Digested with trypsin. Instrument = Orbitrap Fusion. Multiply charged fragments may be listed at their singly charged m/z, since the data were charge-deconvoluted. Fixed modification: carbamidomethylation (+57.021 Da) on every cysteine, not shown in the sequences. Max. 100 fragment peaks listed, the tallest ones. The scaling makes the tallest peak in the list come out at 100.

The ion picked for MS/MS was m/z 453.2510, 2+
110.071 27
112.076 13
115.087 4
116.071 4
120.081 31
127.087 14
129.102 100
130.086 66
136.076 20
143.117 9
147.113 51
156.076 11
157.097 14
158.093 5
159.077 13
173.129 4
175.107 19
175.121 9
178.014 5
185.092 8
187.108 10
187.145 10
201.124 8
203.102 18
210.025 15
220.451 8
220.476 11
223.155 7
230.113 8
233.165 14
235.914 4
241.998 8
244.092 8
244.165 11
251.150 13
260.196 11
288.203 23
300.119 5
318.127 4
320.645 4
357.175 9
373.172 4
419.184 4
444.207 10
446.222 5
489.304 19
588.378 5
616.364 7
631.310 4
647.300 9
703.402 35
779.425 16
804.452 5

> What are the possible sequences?
TTSENILK
Conf.: 99%

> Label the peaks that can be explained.
129.102 is y1-H2O, 130.086 is y1-NH3, 147.113 is y1, 175.107 is a2, 185.092 is b2-H2O, 203.102 is b2, 244.165 is y4^2, 260.196 is y2, 300.119 is internal TSE-H2O, 318.127 is internal TSE, 357.175 is internal ENI, 419.184 is b4, 444.207 is internal SENI, 616.364 is y5, 703.402 is y6, 804.452 is y7

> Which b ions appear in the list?
b2 and b4.

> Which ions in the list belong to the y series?
y1, y2, y4, y5, y6 and y7.

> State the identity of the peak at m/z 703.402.
You are looking at y6 at m/z 703.402, which corresponds to the last 6 residues (SENILK), charge 1+.

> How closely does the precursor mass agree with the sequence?
The calculated value is m/z 453.2506, and the resulting error is +1.0 ppm.